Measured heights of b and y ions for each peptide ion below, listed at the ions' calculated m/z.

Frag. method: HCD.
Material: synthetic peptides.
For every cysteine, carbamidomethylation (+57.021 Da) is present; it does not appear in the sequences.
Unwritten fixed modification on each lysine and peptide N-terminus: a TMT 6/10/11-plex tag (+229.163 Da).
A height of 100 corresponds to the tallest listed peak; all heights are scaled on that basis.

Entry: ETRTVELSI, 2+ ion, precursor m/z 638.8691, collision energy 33
473.264 <100> <b6++>
573.322 <81> <b8++>
219.134 <55> <y2>
529.806 <53> <b7++>
359.213 <33> <b1>
918.525 <21> <y8>
132.102 <14> <y1>
408.742 <12> <b5++>
945.520 <12> <b6>
560.329 <9> <y5>
616.362 <9> <b3>
1058.604 <8> <b7>
332.218 <6> <y3>
459.766 <6> <y8++>
460.260 <5> <b2>
409.243 <4> <y7++>
817.478 <4> <y7>
816.478 <3> <b5>
1145.636 <3> <b8>

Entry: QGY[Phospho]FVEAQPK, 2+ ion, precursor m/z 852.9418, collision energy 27
473.328 <100> <y2>
1232.555 <52> <b8>
358.229 <23> <b1>
672.424 <19> <y4>
1033.459 <17> <b6>
1104.496 <15> <b7>
376.276 <11> <y1>
601.387 <11> <y3>
1347.655 <10> <y9>
801.467 <9> <y5>
904.417 <8> <b5>
805.348 <7> <b4>
415.250 <5> <b2>
658.280 <5> <b3>
900.535 <5> <y6>
1047.604 <4> <y7>

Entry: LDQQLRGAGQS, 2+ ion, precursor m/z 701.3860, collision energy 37
458.281 <100> <b2>
944.491 <59> <y9>
648.865 <47> <b10++>
714.398 <37> <b4>
343.254 <27> <b1>
492.295 <27> <b6++>
1059.518 <27> <y10>
827.482 <18> <b5>
586.340 <17> <b3>
584.835 <14> <b9++>
575.290 <9> <y6>
688.374 <8> <y7>
816.432 <8> <y8>
556.325 <7> <b8++>
234.108 <5> <y2>
419.188 <4> <y5>
520.806 <4> <b7++>
291.130 <3> <y3>
1111.642 <3> <b8>

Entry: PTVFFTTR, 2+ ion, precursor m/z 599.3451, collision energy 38
175.119 <100> <y1>
674.407 <31> <b4>
527.339 <24> <b3>
821.476 <18> <b5>
1023.571 <16> <b7>
428.271 <12> <b2>
671.351 <9> <y5>
922.524 <7> <b6>
276.167 <6> <y2>
871.467 <6> <y7>
377.214 <4> <y3>
770.420 <4> <y6>
524.283 <3> <y4>

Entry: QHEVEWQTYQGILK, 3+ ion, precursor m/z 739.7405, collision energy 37
852.441 <100> <b5>
489.360 <86> <y2>
659.465 <85> <y4>
376.276 <78> <y1>
426.724 <67> <b5++>
624.330 <65> <b3>
312.669 <49> <b3++>
723.399 <42> <b4>
362.203 <30> <b4++>
495.288 <29> <b2>
583.793 <26> <b7++>
787.524 <25> <y5>
358.229 <23> <b1>
519.764 <23> <b6++>
1038.521 <21> <b6>
602.444 <18> <y3>
950.587 <15> <y6>
1051.635 <12> <y7>
248.147 <8> <b2++>
634.317 <8> <b8++>
1166.579 <8> <b7>
330.236 <6> <y4++>
1179.693 <2> <y8>
1267.627 <2> <b8>
245.184 <1> <y2++>
715.849 <1> <b9++>

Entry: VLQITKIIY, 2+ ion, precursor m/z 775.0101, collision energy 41
570.381 <100> <b3>
329.239 <87> <b1>
571.389 <72> <b6++>
442.323 <57> <b2>
683.465 <47> <b4>
627.931 <40> <b7++>
866.555 <31> <y5>
784.513 <29> <b5>
765.507 <19> <y4>
979.639 <19> <y6>
1220.782 <19> <y8>
684.473 <18> <b8++>
1107.698 <12> <y7>

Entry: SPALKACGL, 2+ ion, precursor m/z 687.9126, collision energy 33
317.202 <100> <b1>
1058.623 <67> <y8>
593.855 <40> <b7++>
478.321 <34> <b5++>
529.815 <29> <y8++>
513.839 <27> <b6++>
622.365 <19> <b8++>
777.449 <14> <y5>
598.376 <11> <b4>
485.292 <7> <b3>
890.533 <7> <y6>
349.154 <5> <y3>
961.570 <3> <y7>
420.191 <2> <y4>
955.634 <2> <b5>

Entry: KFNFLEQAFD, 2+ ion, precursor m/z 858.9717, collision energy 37
619.371 <100> <b6++>
683.400 <73> <b7++>
554.850 <54> <b5++>
718.919 <15> <b8++>
281.113 <13> <y2>
587.428 <12> <b1>
1237.734 <11> <b6>
848.539 <9> <b3>
995.608 <8> <b4>
1108.692 <7> <b5>
734.497 <3> <b2>
1365.793 <2> <b7>

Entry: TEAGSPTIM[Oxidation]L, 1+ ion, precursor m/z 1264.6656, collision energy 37
675.351 <100> <b5>
460.260 <82> <b2>
588.319 <74> <b4>
531.298 <48> <b3>
331.218 <46> <b1>
873.452 <42> <b7>
986.536 <18> <b8>
279.137 <13> <y2>
590.322 <10> <y5>
392.221 <6> <y3>

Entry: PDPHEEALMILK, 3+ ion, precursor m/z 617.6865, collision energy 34
442.250 <100> <b2>
503.246 <54> <b7++>
489.360 <44> <y2>
376.276 <36> <y1>
467.727 <35> <b6++>
733.484 <27> <y4>
602.444 <24> <y3>
403.206 <13> <b5++>
559.788 <13> <b8++>
846.568 <12> <y5>
338.684 <11> <b4++>
539.303 <8> <b3>
917.606 <7> <y6>
676.362 <6> <b4>
1046.648 <5> <y7>
1175.691 <5> <y8>
1005.484 <3> <b7>
1118.568 <2> <b8>
705.405 <1> <y10++>